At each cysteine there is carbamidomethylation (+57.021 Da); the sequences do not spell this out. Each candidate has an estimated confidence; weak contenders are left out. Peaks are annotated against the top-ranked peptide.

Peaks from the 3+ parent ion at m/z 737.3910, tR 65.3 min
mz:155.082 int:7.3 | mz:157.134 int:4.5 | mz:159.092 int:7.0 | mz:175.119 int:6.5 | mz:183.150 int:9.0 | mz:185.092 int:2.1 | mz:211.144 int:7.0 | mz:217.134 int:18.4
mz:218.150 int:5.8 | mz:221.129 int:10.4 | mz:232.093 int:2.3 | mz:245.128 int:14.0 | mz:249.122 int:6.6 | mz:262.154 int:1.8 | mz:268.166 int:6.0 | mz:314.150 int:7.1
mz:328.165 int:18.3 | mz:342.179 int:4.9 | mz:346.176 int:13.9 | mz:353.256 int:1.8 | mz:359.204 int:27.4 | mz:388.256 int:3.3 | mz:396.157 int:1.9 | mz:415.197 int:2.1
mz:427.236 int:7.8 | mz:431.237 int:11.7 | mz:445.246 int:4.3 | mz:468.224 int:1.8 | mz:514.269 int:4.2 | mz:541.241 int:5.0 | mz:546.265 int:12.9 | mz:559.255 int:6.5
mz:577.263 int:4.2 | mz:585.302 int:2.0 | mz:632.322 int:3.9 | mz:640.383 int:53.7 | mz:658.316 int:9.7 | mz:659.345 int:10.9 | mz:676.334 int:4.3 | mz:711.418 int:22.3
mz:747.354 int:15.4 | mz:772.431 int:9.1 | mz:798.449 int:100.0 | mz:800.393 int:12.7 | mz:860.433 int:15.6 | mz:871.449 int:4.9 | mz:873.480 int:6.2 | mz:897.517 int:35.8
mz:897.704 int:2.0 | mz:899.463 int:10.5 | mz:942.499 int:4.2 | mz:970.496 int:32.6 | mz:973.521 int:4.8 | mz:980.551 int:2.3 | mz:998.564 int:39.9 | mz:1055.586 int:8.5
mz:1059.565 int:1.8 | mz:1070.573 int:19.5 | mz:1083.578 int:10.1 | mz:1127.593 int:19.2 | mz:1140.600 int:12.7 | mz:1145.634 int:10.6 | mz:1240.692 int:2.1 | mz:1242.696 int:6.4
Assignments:
- 218.150: y2
- 388.256: y4
- 632.322: y6
- 747.354: y7
- 860.433: y8
- 973.521: y9
- 1070.573: y10
- 1127.593: y11
- 1240.692: y12
- 800.393: b8
- 899.463: b9
- 970.496: b10
- 1083.578: b11
- 1140.600: b12
- 942.499: a10
- 1055.586: a11
- 268.166: IGP internal
Candidate peptides: {"IGRGTEEGVAIGPLIDEDAVAK": 0.99}
Elemental formula: C95H160N26O34
Precursor mass error: -3.6 ppm
Explained intensity: 25%
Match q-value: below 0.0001
Observed mass: 2209.151 Da
Looks chimeric with: SGSPFTVSAPALPSR, charge 2, m/z 737.39; its peaks: y1 175.119, b3 232.093, y2 262.154, y3 359.204, b6 577.263, y6 640.383, b7 676.334, y7 711.418, y8 798.449, y9 897.517, y10 998.564, y11 1145.634

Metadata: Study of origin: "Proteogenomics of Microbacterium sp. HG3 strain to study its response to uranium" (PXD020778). Sample: Microbacterium sp. Conditions of this sample: strain: HG3. The peptides result from digestion with trypsin. Measured on Q Exactive HF.